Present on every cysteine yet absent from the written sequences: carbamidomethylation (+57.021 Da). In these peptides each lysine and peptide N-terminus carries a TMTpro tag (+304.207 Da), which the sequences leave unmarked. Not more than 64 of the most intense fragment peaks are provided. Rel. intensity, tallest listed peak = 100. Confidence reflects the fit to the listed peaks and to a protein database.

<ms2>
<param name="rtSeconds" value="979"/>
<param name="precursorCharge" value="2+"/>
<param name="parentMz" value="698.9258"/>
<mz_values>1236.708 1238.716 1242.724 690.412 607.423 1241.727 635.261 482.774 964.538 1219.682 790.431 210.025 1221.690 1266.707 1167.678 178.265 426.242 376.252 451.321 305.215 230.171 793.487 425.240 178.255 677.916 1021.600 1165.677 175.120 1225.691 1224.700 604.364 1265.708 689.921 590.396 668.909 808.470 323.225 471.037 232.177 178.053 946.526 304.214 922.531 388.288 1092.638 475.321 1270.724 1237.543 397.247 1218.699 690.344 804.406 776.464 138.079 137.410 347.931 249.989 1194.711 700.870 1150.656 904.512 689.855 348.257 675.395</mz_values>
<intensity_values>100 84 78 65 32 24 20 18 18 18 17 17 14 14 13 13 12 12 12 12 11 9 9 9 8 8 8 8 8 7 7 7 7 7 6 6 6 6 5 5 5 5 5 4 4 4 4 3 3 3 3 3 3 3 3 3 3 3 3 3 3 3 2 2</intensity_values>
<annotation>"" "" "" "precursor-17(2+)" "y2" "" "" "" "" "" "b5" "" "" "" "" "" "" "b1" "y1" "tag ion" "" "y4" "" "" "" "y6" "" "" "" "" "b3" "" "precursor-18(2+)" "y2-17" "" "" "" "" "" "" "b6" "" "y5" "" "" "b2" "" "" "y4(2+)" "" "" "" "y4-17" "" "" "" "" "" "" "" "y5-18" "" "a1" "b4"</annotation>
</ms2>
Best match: AVEADRK
Confidence: 99%
Modifications: only the fixed ones | Chemical formula: C48[13C]14H107N13[15N]4O18 | Calculated mass: 1395.8331 Da | Precursor mass error: +2.8 ppm | Matched intensity: 26% | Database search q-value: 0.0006 | Precursor neutral mass: 1395.837 Da | Order taken from the database: none

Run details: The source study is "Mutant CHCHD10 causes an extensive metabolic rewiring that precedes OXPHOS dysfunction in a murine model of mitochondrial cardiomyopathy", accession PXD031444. Source species: Mus musculus. Protease for the digest: trypsin. Spectra were recorded on Orbitrap Fusion Lumos using HCD fragmentation.